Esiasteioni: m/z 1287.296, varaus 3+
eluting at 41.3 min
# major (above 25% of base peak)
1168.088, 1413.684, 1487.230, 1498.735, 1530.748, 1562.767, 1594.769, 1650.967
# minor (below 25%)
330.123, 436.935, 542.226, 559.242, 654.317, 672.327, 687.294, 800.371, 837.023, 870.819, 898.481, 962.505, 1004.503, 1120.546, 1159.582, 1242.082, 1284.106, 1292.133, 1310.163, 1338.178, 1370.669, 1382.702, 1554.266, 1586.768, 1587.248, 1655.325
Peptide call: SAAEEALQSFSGVTM(ox)PNAEQPFRLNWASFSTGEKR, 0.90
Share of listed intensity explained: 63%; Cleavages seen: 9 of 34; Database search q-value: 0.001; Measured neutral mass: 3858.866 Da; Residues the ladder does not order: S1-A6, S11-V13, T14-M15, P16-E19, P21-R35
Identified fragments: 898.481 [y15(2+)] | 962.505 [y16(2+)] | 1168.088 [y20(2+)] | 1292.133 [y22(2+)] | 1413.684 [y25(2+)] | 1487.230 [y26(2+)] | 1530.748 [y27(2+)] | 1594.769 [y28(2+)] | 559.242 [b6] | 672.327 [b7] | 800.371 [b8] | 1159.582 [y20-NH3(2+)] | 1562.767 [y28-CH4SO(2+)] | 654.317 [b7-H2O]

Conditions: Sample origin: Arabidopsis thaliana. Conditions of this sample: material: rosette leaf, StrepTactin affinity eluate. The protease here was trypsin. Spectra were acquired on Q Exactive.